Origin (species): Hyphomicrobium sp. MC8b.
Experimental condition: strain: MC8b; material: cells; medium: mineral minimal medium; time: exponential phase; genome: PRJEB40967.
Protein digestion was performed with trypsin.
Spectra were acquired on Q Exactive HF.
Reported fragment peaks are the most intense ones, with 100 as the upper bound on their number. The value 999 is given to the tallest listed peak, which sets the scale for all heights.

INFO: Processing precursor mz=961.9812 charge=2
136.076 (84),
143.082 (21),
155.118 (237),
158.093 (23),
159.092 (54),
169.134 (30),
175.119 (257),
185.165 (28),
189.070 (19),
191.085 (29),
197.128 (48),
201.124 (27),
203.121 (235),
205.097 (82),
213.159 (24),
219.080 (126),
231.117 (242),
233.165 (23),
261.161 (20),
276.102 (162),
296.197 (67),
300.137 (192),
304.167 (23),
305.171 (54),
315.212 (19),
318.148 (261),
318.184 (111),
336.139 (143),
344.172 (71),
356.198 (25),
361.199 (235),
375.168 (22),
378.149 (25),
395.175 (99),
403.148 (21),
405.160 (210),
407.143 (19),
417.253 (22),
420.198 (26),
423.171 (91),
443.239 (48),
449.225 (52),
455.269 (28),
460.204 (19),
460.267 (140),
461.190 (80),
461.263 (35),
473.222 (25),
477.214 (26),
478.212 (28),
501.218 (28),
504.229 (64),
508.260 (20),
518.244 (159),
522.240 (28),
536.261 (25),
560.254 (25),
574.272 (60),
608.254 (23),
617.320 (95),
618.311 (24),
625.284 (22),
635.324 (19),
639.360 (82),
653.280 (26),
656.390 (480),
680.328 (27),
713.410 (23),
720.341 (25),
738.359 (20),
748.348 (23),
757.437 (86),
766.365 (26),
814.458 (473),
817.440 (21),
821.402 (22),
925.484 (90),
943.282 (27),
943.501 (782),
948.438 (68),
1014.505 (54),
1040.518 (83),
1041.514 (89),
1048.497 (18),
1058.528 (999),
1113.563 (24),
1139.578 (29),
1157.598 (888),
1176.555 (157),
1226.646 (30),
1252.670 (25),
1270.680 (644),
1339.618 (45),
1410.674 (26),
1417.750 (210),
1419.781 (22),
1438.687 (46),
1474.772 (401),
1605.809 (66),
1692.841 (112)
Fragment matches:
y_1-NH3: 158.093
imm. W: 159.092
int(PV-CO): 169.134
y_1: 175.119
int(LV-CO): 185.165
int(MG): 189.070
int(MS-CO): 191.085
int(PV): 197.128
a_2: 203.121
int(GF): 205.097
int(LV): 213.159
int(MS): 219.080
b_2: 231.117
int(FL-CO): 233.165
int(FL): 261.161
int(SMG): 276.102
int(PVV): 296.197
b_3-H2O: 300.137
b_3: 318.148
int(GFL): 318.184
int(MGF): 336.139
y_2-NH3: 344.172
y_2: 361.199
int(DEGT): 403.148
int(MSMG): 407.143
int(GFLV): 417.253
int(SMGF): 423.171
y_3-NH3: 443.239
int(MGFL): 449.225
y_3: 460.267
a_6: 625.284
y_5-NH3: 639.360
b_6: 653.280
y_5: 656.390
b_7-H2O: 748.348
y_6: 757.437
b_7: 766.365
y_7: 814.458
y_8-H2O: 925.484
y_8: 943.501
y_9-H2O: 1040.518
y_9-H2O isotope: 1041.514
y_9: 1058.528
y_10-H2O: 1139.578
y_10: 1157.598
y_11-H2O: 1252.670
y_11: 1270.680
y_12: 1417.750
y_13: 1474.772
y_14: 1605.809
y_15: 1692.841
Ranked matches:
- VMSMGFLVDEGTPVVWR, probability 0.99
PTMs: none
Molecular formula: C87H135N21O24S2
Precursor mass error: +2.5 ppm
Matched intensity: 78%
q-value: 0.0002
Source protein: Iron-sulfur cluster carrier protein (SAMN04488557_2739, A0A1I7NPZ0)
Protein positions: 221-237
Neutral mass: 1921.948 Da